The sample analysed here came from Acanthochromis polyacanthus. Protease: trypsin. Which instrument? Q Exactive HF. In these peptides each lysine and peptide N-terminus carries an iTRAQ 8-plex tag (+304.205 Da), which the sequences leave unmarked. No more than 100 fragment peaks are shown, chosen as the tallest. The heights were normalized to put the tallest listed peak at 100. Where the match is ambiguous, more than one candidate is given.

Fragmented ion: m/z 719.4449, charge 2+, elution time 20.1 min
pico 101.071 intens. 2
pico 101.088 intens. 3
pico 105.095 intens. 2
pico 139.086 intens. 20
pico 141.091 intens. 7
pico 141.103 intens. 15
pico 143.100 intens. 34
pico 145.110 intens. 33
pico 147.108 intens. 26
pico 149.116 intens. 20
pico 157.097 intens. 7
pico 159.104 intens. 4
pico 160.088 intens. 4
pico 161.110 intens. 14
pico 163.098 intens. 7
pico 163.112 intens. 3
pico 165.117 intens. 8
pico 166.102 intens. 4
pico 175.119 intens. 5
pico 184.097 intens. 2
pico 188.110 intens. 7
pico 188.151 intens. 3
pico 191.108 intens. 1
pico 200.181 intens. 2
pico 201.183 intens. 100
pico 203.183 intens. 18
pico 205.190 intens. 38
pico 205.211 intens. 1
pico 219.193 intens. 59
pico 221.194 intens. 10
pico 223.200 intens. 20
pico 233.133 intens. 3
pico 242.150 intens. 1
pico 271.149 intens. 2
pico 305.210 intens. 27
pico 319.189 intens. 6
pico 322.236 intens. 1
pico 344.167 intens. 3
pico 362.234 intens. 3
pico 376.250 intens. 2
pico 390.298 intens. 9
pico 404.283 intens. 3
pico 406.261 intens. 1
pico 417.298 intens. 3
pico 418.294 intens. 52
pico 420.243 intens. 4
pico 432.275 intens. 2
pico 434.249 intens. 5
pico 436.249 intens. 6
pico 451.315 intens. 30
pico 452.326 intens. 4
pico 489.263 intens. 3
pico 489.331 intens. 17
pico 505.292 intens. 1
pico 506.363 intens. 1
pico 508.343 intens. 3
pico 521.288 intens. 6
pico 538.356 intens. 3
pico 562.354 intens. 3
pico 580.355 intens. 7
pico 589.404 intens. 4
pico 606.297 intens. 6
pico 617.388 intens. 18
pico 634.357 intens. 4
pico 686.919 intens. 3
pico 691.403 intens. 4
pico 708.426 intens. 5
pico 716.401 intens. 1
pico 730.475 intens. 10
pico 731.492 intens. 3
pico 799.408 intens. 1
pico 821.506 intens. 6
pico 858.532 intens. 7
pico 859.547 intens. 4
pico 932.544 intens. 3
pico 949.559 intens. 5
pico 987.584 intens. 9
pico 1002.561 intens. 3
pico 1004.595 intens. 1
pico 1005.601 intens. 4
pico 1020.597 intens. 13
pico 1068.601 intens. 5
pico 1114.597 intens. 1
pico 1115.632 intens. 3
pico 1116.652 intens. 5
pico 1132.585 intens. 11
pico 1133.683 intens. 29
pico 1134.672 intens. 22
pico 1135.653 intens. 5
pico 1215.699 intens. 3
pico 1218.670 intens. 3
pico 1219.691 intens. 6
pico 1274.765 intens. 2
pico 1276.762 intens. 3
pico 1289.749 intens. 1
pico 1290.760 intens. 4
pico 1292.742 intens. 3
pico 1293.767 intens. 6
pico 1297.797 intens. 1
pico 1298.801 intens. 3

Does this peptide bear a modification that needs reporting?
No, nothing to report.

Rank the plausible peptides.
LAQLQEK - 0.99

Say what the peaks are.
418.294 = b1; 451.315 = y1; 305.210 = tag ion; 617.388 = b3; 489.331 = b2; 1020.597 = y6; 730.475 = b4; 987.584 = b6; 390.298 = a1; 580.355 = y2; 858.532 = b5; 821.506 = y4; 708.426 = y3; 949.559 = y5; 691.403 = y3-NH3; 589.404 = a3; 562.354 = y2-H2O; 932.544 = y5-NH3; 101.071 = imm(Q)

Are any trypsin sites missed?
There are none.

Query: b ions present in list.
b1, b2, b3, b4, b5 and b6.